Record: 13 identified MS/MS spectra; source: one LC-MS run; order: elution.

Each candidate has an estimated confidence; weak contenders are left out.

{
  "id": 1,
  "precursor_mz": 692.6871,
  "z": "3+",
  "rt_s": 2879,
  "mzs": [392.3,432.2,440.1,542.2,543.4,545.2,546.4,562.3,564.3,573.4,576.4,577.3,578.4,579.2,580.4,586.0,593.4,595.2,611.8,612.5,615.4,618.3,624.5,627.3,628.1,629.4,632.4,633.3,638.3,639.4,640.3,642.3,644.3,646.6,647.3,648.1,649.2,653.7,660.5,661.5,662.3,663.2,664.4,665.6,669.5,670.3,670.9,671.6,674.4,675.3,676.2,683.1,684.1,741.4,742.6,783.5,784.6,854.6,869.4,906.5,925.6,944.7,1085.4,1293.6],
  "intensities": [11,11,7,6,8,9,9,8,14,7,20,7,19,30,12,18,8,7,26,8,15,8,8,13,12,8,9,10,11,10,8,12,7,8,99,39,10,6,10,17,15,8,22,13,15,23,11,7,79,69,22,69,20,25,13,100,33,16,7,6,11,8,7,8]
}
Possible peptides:
* AGARPGADTGPAEAAPAPTLER - 90%
Calculated monoisotopic mass: 2075.0396 Da; Taxon: Myxococcus xanthus
Labelled peaks: 392.3 y7++, 564.3 b7-NH3, 576.4 b13++, 611.8 y12++ or b14++, 615.4 y5, 647.3 b15++, 783.5 y7, 784.6 y7 isotope, 854.6 y8 or b10, 925.6 y9, 1293.6 b15

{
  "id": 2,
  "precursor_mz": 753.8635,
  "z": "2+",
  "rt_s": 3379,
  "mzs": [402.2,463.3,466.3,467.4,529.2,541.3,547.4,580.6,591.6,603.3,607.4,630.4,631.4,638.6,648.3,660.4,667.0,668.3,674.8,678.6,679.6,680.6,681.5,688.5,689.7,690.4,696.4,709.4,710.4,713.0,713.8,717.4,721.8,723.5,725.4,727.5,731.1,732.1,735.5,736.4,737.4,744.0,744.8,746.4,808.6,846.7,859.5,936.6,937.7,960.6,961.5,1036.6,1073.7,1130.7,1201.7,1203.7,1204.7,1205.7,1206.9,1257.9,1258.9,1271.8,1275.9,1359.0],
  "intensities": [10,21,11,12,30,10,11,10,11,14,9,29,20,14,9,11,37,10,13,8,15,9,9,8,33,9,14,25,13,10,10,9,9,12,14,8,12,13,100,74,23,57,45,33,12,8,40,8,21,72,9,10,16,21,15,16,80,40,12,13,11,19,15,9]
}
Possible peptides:
* GTM[Oxidation]AGLTLDNDAVGR - 99%
Calculated monoisotopic mass: 1505.7144 Da; Taxon: Myxococcus xanthus
Labelled peaks: 402.2 y4, 529.2 b6-H2O, 547.4 b6, 630.4 b7-H2O, 631.4 y6, 648.3 b7, 725.4 y14++, 746.4 y7, 859.5 y8, 960.6 y9, 961.5 y9 isotope, 1073.7 y10, 1130.7 y11, 1201.7 y12

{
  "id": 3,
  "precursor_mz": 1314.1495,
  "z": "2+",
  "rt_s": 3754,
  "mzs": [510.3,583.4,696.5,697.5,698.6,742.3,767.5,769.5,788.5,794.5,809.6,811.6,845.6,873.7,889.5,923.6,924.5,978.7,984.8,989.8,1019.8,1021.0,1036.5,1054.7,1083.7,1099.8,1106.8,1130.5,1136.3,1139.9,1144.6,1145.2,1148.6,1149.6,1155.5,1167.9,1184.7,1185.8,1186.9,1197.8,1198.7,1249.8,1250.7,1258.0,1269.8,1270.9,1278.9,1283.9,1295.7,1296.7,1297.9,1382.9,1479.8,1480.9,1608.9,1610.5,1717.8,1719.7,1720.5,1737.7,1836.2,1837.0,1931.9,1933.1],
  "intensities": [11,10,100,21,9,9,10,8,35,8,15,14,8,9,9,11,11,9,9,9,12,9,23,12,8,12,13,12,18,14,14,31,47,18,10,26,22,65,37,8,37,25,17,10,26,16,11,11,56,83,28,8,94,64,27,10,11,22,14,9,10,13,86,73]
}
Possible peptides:
* LPEPEPEVQEPGGASAEVDPNAAPVK - 90%
Calculated monoisotopic mass: 2626.2762 Da; Taxon: Myxococcus xanthus
Labelled peaks: 696.5 y7, 697.5 y7 isotope, 794.5 y8-NH3, 811.6 y8, 1130.5 b10-H2O, 1144.6 y23++, 1148.6 b10, 1149.6 b10 isotope, 1197.8 y12, 1479.8 y16, 1480.9 y16 isotope, 1608.9 y17, 1717.8 b17, 1931.9 b19, 1933.1 b19 isotope

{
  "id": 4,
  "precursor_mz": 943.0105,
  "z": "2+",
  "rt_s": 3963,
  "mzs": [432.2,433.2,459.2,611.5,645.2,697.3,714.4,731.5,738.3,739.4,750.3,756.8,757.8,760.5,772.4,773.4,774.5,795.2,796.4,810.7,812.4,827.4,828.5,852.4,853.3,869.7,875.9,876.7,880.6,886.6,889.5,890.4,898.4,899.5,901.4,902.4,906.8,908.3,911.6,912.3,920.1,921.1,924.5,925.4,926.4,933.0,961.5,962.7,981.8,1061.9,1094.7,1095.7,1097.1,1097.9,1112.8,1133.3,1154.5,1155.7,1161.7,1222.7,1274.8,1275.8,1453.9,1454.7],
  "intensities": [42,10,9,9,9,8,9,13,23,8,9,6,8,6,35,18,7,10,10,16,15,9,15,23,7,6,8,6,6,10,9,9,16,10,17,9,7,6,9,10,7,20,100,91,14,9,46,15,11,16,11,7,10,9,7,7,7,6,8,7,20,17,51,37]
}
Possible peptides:
* VLELRPTDTEALDGTVR - 90%
Calculated monoisotopic mass: 1883.9953 Da; Taxon: Myxococcus xanthus
Labelled peaks: 432.2 y4, 433.2 y4 isotope, 611.5 b5, 714.4 y7-NH3, 731.5 y7, 772.4 y14++, 924.5 b8, 961.5 y9, 1154.5 b10, 1155.7 b10 isotope, 1274.8 y12, 1275.8 y12 isotope, 1453.9 b13

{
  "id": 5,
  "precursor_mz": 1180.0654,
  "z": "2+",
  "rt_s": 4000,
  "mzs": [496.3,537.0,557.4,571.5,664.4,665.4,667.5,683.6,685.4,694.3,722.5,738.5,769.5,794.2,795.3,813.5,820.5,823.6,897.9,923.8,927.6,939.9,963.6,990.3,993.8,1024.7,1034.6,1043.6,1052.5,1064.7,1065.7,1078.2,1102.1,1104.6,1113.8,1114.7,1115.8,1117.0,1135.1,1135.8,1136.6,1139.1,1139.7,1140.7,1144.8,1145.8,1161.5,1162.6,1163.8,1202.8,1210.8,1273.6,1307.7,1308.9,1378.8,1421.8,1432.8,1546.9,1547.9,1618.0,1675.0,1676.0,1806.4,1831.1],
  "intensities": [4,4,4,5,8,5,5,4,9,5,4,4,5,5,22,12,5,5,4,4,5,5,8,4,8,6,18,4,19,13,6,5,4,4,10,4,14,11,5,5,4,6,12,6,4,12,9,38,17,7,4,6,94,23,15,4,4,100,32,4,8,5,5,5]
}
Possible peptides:
* GFYADTSAPAAPAPDLERPSAPAS - 90%
Calculated monoisotopic mass: 2358.1128 Da; Taxon: Myxococcus xanthus
Labelled peaks: 667.5 y7-H2O, 685.4 y7, 795.3 b8-H2O, 813.5 b8, 927.6 y9, 1034.6 b11-H2O, 1052.5 b11, 1078.2 y22++, 1139.7 y11, 1140.7 y11 isotope, 1210.8 y12, 1307.7 y13, 1308.9 y13 isotope, 1378.8 y14, 1546.9 y16, 1547.9 y16 isotope, 1618.0 y17, 1675.0 b17, 1676.0 b17 isotope, 1831.1 b18

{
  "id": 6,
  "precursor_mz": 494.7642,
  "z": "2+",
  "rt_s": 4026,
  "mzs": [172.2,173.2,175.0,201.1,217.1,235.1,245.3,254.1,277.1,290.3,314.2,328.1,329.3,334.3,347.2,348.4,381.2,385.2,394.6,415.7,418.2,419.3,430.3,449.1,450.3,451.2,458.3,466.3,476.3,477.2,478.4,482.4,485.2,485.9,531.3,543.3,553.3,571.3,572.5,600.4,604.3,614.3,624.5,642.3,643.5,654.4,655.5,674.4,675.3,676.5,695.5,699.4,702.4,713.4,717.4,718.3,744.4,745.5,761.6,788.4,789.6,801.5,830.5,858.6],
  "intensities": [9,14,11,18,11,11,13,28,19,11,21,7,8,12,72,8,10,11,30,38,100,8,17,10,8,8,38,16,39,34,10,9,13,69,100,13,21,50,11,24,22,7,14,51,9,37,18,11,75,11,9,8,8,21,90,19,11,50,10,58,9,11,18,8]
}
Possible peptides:
* ASLWLAGDR - 99%
Calculated monoisotopic mass: 987.5138 Da; Taxon: Myxococcus xanthus
Labelled peaks: 175.0 y1, 254.1 b3-H2O, 290.3 y2, 329.3 y3-H2O, 347.2 y3, 415.7 y7++, 418.2 y4, 419.3 y4 isotope, 430.3 a4, 458.3 b4, 485.9 precursor-H2O++, 531.3 y5, 553.3 b5-H2O, 571.3 b5, 572.5 b5 isotope, 614.3 a6, 642.3 b6, 643.5 b6 isotope, 717.4 y6, 718.3 y6 isotope, 830.5 y7

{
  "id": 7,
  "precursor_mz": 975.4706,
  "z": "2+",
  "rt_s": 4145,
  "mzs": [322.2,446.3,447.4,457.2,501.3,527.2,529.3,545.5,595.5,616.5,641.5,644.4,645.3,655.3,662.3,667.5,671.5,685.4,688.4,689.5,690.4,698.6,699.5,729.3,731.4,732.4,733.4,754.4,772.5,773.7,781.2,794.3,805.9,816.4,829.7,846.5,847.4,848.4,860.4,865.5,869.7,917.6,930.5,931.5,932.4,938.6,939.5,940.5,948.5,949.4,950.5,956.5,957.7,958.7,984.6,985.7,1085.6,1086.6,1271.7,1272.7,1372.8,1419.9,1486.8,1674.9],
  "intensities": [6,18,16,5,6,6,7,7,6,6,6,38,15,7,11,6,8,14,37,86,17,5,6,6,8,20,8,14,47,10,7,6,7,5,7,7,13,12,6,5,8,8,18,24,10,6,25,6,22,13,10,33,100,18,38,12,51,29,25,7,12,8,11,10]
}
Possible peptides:
* YSAAANTWTPDSPLTQAR - 90%
Calculated monoisotopic mass: 1948.9279 Da; Taxon: Myxococcus xanthus
Labelled peaks: 322.2 b3, 446.3 b5-H2O, 457.2 y4-H2O, 662.3 b7-NH3, 667.5 y6-H2O, 685.4 y6, 754.4 y7-H2O, 772.5 y7, 805.9 y15-H2O++, 847.4 b8-H2O, 865.5 b8, 938.6 a9, 948.5 b9-H2O, 984.6 y9, 985.7 y9 isotope, 1085.6 y10, 1086.6 y10 isotope, 1271.7 y11, 1272.7 y11 isotope, 1372.8 y12, 1486.8 y13

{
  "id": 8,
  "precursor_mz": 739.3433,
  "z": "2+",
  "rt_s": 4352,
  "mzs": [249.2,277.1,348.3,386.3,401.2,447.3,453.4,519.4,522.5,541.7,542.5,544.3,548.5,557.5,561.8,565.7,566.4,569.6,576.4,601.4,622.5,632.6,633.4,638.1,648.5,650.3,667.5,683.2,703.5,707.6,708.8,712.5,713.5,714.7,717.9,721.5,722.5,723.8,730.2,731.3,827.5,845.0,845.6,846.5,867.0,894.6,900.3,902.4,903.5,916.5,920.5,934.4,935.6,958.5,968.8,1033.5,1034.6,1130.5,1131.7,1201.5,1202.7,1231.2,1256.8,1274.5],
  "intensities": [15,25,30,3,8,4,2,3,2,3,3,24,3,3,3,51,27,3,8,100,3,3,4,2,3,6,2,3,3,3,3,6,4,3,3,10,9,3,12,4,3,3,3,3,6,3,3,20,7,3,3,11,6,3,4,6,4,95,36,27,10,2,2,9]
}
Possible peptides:
* LYAPMGDWPNEGK - 99%
Calculated monoisotopic mass: 1476.6708 Da; Taxon: Myxococcus xanthus
Labelled peaks: 249.2 a2, 277.1 b2, 348.3 b3, 447.3 y4, 544.3 y5, 565.7 y10++, 576.4 b5, 601.4 y11++, 633.4 b6, 902.4 y8, 903.5 y8 isotope, 916.5 b8-H2O, 934.4 b8, 935.6 b8 isotope, 1033.5 y9, 1034.6 y9 isotope, 1130.5 y10, 1131.7 y10 isotope, 1201.5 y11, 1274.5 b11

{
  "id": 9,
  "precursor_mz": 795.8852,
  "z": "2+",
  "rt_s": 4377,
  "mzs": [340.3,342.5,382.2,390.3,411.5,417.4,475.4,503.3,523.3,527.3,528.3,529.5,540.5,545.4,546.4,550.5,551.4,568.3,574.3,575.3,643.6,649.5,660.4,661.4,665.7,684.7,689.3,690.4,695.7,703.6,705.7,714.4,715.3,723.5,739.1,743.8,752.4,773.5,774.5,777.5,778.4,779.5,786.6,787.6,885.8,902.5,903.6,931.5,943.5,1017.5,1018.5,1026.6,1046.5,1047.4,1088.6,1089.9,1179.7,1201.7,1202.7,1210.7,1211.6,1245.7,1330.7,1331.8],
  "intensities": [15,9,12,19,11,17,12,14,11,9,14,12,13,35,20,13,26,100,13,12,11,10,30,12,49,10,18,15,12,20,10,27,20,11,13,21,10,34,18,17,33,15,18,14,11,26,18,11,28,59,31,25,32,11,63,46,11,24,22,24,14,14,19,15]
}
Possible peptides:
* YPELADELDQAAQK - 99%
Calculated monoisotopic mass: 1589.7573 Da; Taxon: Myxococcus xanthus
Labelled peaks: 390.3 b3, 417.4 y4, 503.3 b4, 527.3 y5-H2O, 528.3 y5-NH3, 545.4 y5, 574.3 b5, 660.4 y6, 665.7 y12++, 689.3 b6, 714.4 y13++, 773.5 y7, 774.5 y7 isotope, 902.5 y8, 903.6 y8 isotope, 931.5 b8, 1017.5 y9, 1018.5 y9 isotope, 1046.5 b9, 1047.4 b9 isotope, 1088.6 y10, 1201.7 y11, 1202.7 y11 isotope, 1245.7 b11, 1330.7 y12, 1331.8 y12 isotope

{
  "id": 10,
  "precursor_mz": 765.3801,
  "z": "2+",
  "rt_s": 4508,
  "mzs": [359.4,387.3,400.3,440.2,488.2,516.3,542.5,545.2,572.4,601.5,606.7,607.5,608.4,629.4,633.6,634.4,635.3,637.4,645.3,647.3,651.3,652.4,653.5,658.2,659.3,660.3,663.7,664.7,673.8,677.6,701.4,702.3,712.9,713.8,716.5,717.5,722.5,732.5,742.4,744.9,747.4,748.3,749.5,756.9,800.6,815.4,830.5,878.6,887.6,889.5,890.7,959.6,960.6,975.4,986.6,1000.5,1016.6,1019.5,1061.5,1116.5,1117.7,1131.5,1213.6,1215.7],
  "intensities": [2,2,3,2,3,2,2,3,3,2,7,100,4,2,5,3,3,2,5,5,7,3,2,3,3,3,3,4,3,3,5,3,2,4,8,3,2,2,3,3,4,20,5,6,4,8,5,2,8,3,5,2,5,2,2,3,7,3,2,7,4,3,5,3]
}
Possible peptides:
* FGLPPGFGGEGNGPAR - 90%
Calculated monoisotopic mass: 1528.7423 Da; Taxon: Myxococcus xanthus
Labelled peaks: 387.3 a4, 400.3 y4, 716.5 b7, 717.5 b7 isotope, 830.5 b9, 959.6 b10, 1000.5 y11-H2O, 1016.6 b11

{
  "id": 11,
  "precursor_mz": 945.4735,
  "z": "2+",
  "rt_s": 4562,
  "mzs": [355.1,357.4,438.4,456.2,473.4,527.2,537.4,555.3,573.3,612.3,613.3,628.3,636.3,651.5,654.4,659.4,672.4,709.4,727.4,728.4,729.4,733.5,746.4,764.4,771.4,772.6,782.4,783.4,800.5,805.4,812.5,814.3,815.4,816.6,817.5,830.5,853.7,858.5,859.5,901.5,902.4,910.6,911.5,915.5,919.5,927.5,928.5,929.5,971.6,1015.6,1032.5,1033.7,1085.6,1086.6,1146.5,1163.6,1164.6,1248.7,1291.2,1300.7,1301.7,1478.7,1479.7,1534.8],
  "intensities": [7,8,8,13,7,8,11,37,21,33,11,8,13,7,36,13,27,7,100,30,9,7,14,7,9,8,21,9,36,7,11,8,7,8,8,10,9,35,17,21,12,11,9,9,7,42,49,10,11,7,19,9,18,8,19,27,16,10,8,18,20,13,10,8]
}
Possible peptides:
* LAQVDDYNLMPDSAPLK - 99%
Calculated monoisotopic mass: 1888.9241 Da; Taxon: Myxococcus xanthus
Labelled peaks: 357.4 y3, 527.2 b5, 709.4 y7-H2O, 727.4 y7, 728.4 y7 isotope, 805.4 b7, 858.5 y8, 859.5 y8 isotope, 901.5 b8-H2O, 919.5 b8, 971.6 y9, 1015.6 b9-NH3, 1032.5 b9, 1085.6 y10, 1086.6 y10 isotope, 1146.5 b10-NH3, 1163.6 b10, 1164.6 b10 isotope, 1248.7 y11, 1478.7 y13, 1479.7 y13 isotope

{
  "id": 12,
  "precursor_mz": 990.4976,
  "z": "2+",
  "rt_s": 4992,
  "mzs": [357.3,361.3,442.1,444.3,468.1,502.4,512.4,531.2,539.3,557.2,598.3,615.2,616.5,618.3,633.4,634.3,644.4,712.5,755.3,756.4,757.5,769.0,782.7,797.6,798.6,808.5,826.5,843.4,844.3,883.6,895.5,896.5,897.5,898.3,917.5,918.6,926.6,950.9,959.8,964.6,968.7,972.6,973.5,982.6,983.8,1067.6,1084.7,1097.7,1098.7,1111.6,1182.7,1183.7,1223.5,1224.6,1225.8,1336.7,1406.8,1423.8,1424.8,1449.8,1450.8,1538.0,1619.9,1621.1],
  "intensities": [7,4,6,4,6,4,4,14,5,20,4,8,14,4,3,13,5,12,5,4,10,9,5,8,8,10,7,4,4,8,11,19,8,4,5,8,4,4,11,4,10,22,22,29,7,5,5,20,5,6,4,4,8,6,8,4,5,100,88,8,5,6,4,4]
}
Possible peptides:
* GAEDALPTQDPGALIGIADR - 90%
Calculated monoisotopic mass: 1978.9960 Da; Taxon: Myxococcus xanthus
Labelled peaks: 361.3 y3, 444.3 b5, 531.2 y5, 539.3 b6-H2O, 557.2 b6, 644.4 y6, 712.5 y14++, 755.3 b8, 757.5 y7, 769.0 y15++, 883.6 b9, 926.6 y18++, 964.6 y10-H2O, 982.6 y10, 1067.6 a11, 1097.7 y11, 1098.7 y11 isotope, 1223.5 b13, 1224.6 b13 isotope, 1225.8 y12, 1336.7 b14, 1406.8 y14-NH3, 1423.8 y14, 1424.8 y14 isotope, 1449.8 b15, 1450.8 b15 isotope, 1619.9 b17, 1621.1 b17 isotope

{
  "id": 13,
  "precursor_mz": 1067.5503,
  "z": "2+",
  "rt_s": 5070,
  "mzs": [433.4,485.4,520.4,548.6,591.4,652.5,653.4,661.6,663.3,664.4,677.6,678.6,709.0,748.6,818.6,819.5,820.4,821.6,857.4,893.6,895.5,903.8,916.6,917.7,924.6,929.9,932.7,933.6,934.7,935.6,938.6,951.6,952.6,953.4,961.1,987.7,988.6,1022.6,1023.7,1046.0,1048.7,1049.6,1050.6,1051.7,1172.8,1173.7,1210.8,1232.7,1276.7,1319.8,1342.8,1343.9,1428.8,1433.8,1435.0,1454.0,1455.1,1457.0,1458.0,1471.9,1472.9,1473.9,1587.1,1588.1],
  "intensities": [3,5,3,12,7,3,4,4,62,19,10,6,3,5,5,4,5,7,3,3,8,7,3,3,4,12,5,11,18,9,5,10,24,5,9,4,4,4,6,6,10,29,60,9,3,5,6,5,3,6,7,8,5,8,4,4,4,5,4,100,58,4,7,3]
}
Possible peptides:
* FERDDPAAILQTVPGVYSR - 90%
Calculated monoisotopic mass: 2133.0855 Da; Taxon: Myxococcus xanthus
Labelled peaks: 433.4 b3, 520.4 a4, 548.6 b4, 652.5 y12++, 661.6 y6-NH3, 663.3 b5, 664.4 b5 isotope, 929.9 y17++, 988.6 y9-H2O, 1232.7 y11, 1454.0 y14-H2O, 1457.0 b13, 1458.0 b13 isotope, 1471.9 y14, 1472.9 y14 isotope, 1587.1 y15, 1588.1 y15 isotope

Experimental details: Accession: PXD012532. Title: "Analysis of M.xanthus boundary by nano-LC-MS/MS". The specimen is from Myxococcus xanthus DK 1622. Conditions of this sample: strain: DK1622; material: colony cells from interaction zone; medium: CTT agar (1.5%); pairing: wild type with wild type (non-boundary); genotype: wild type. The protein sample was treated with trypsin for digestion. Mass spectrometer: LTQ Orbitrap Velos. Fragmentation method: CID. Fragment tolerance: 0.5 m/z.